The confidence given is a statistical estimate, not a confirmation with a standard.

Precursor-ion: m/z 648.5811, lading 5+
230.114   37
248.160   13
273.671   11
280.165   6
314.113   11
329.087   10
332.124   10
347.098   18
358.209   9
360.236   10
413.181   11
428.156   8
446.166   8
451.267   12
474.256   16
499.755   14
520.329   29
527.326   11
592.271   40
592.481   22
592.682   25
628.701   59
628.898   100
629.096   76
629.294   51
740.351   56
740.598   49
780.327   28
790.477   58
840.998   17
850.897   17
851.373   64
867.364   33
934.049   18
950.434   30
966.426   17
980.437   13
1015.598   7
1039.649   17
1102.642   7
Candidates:
* TQKPPQKPAPTVVSVTPTVKDPLVKKPETK (probable)
PTMs: none; Molecular formula: C147H252N38O43; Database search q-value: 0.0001; Source protein: Integrator complex subunit 12 (Ints12, Q9D168); Residues: 222-251
Identified fragments: [(230.114, "b(2)"), (248.160, "y(2)"), (358.209, "b(3)"), (451.267, "int QKPP"), (474.256, "y(4)"), (520.329, "y(9)++"), (790.477, "y(14)++"), (840.998, "y(15)++"), (934.049, "y(17)++"), (1039.649, "y(9)")]

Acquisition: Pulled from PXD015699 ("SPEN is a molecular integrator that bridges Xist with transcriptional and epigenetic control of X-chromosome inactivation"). Sampled organism(s): Mus musculus. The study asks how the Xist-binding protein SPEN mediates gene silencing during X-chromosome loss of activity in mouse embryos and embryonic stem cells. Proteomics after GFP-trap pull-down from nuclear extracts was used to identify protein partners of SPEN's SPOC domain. Sample details: material: nuclear extract; extract: GFP-trap immunoprecipitate. Enzymatic digestion was performed using trypsin. Spectra were acquired by HCD fragmentation; the instrument was Q Exactive HF-X.